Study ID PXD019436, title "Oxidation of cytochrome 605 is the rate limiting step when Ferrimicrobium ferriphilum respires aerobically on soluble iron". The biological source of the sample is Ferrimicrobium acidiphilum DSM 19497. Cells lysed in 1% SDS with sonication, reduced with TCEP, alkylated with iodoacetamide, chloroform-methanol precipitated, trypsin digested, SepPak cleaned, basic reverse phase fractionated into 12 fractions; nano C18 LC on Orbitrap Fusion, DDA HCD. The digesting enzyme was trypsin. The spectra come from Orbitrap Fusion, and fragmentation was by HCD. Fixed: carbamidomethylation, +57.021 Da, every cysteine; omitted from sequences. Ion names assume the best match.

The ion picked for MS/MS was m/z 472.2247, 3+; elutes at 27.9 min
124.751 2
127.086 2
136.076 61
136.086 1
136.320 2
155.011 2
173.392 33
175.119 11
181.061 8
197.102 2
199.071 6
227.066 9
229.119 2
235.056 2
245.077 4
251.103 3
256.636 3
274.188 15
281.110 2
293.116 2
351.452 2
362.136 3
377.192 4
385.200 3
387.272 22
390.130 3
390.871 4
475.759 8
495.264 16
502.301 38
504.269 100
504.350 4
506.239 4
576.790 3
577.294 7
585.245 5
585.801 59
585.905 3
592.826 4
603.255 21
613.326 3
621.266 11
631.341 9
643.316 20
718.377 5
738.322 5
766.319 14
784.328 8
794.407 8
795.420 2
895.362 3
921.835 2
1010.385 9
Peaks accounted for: y1 +R (175.119); y2 +V (274.188); y3 +I (387.272); y4 +D (502.301); y5 +E (631.341); y6 +Y (794.407); y7(2+) +R (475.759); y8(2+) +G (504.269); y9(2+) +Y (585.801); y9(3+) (390.871); y10(2+) +D (643.316); b2 +ED (245.077); b5 +YGR (621.266); b6 +Y (784.328); y8-H2O(2+) (495.264); y9-H2O(2+) (576.790); b2-H2O (227.066); b3-H2O (390.130); b5-H2O (603.255); b6-H2O (766.319); b7-H2O (895.362); b8-H2O (1010.385); int(DI) (229.119); int(YE) (293.116); int(YGR) (377.192); int(GRYE) (506.239); immonium Y (136.076)
Leading candidate: EDYGRYEDIVR
Assignment confidence: very strong, 99%
Runners-up: n/a
Mods: none
Calculated mass: 1413.6525 Da
Precursor mass error: -0.1 ppm
Matched intensity: 80%
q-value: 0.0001
Organism: Ferrimicrobium acidiphilum
Observed mass: 1413.652 Da